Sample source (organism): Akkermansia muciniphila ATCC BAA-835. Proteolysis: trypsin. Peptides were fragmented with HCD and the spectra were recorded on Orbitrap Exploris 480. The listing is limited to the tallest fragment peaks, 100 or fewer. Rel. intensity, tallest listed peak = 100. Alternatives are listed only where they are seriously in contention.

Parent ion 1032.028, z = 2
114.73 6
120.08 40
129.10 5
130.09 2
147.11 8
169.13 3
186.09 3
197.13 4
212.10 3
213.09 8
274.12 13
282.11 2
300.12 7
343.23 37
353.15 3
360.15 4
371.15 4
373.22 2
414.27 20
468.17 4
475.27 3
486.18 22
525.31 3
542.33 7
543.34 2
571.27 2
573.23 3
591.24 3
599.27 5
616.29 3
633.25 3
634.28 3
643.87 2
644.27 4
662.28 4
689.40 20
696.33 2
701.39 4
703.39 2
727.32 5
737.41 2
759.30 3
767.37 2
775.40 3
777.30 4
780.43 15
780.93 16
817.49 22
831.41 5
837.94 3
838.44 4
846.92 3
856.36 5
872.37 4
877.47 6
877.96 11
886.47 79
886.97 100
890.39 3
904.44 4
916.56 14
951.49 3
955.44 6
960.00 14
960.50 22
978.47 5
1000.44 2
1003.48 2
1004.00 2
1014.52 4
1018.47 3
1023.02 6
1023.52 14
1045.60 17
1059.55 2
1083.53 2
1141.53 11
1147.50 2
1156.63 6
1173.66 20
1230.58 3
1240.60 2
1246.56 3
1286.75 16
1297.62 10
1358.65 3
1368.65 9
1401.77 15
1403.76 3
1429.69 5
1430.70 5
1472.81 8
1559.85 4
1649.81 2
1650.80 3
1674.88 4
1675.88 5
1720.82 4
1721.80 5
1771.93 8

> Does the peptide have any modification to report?
None to report.

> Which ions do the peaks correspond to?
147.11 y1 +K, 343.23 y3 +PV, 414.27 y4 +A, 542.33 y5 +Q, 689.40 y6 +F, 817.49 y7 +K, 916.56 y8 +V, 1045.60 y9 +E, 1173.66 y10 +Q, 1286.75 y11 +L, 643.87 y11²⁺, 1401.77 y12 +D, 701.39 y12²⁺, 1472.81 y13 +A, 1559.85 y14 +S, 780.43 y14²⁺, 1674.88 y15 +D, 837.94 y15²⁺, 1771.93 y16 +P, 886.47 y16²⁺, 960.00 y17²⁺ +F, 591.24 b6, 662.28 b7 +A, 777.30 b8 +D, 890.39 b9 +L, 1147.50 b11 +QE, 1246.56 b12 +V, 1720.82 b16, 129.10 y1-H2O, 130.09 y1-NH3, 525.31 y5-NH3, 1156.63 y10-NH3, 877.47 y16-H2O²⁺, 877.96 y16-NH3²⁺, 951.49 y17-NH3²⁺, 274.12 b3-H2O, 573.23 b6-H2O, 644.27 b7-H2O, 759.30 b8-H2O, 872.37 b9-H2O, 1000.44 b10-H2O, 1023.02 precursor-H2O²⁺, 1023.52 precursor-NH3²⁺, 169.13 PV-CO internal, 197.13 PV internal, 213.09 PD internal, 282.11 PDS-H2O internal, 300.12 PDS internal, 360.15 FPD internal, 486.18 PDSAD internal, 599.27 PDSADL internal, 120.08 imm(F), 780.93 y14²⁺ M+1, 838.44 y15²⁺ M+1, 886.97 y16²⁺ M+1, 960.50 y17²⁺ M+1, 1675.88 y15 M+1

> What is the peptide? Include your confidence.
GSFPDSADLQEVKFQAPVK
How sure: 0.99
Other possibilities: none close

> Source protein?
beta-galactosidase (Amuc_0824, B2UQC2), residues 1216 to 1234.